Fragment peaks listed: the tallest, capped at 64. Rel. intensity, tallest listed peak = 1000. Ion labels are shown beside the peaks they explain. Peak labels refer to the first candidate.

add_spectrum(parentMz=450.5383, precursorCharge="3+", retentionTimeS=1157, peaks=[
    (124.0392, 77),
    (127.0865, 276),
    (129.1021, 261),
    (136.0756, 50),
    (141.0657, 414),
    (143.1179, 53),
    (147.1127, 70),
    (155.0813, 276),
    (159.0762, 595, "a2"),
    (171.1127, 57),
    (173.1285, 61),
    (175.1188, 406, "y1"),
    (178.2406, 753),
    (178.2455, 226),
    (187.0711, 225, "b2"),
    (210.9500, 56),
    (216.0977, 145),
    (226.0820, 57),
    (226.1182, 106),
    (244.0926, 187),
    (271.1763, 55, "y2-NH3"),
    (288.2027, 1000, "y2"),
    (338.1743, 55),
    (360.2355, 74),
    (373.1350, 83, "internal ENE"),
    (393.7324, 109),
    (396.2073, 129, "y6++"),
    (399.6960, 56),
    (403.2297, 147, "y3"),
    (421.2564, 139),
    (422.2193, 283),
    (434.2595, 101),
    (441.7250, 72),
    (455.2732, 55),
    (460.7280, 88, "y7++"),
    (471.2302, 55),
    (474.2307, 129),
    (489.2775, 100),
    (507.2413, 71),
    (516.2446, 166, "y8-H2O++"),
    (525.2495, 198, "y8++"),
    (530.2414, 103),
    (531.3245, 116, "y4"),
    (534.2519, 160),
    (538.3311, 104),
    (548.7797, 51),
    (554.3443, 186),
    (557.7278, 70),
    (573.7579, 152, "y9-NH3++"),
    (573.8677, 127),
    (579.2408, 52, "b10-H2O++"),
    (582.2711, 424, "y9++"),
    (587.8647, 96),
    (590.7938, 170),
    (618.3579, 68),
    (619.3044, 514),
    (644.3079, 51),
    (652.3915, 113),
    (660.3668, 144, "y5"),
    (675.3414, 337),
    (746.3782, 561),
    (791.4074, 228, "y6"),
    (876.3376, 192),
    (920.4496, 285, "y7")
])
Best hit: GENEEMEKDLR (prob. 99%)
Formula: C53H88N16O23S | Precursor mass error: +0.1 ppm | Share of listed intensity explained: 38% | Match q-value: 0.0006 | Species: Homo sapiens | Neutral mass: 1348.593 Da

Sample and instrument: Sample species: Homo sapiens. The sample: material: post mortem brain cortex. The proteins had been digested by trypsin. Peptides were fragmented with HCD and the spectra were recorded on Orbitrap Fusion Lumos.